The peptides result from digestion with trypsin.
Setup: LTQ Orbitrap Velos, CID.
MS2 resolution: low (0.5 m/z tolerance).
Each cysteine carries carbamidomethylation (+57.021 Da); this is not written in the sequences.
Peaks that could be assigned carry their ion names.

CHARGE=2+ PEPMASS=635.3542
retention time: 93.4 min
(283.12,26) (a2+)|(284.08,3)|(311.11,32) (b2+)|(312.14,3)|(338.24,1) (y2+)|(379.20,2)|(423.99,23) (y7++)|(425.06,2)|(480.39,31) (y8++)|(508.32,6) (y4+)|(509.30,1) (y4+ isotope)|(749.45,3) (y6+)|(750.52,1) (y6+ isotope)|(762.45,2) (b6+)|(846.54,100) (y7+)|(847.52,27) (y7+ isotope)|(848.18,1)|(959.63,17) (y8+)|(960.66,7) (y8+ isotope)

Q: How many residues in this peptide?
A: Number of residues: 10.

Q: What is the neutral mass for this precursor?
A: 1268.694 Da, found by subtracting 1.00728 from the m/z and multiplying the difference by 2.

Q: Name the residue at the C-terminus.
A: That is arginine (R).

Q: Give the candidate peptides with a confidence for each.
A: {"YFLPIQGLYR": "99%"}

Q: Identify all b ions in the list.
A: b2 and b6.

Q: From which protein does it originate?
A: Thioredoxin domain-containing protein (mhp009, Q602E1, Mesomycoplasma hyopneumoniae), residues 386 to 395.

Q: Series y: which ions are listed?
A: y2, y4, y6, y7 and y8.

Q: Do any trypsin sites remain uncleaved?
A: It has none.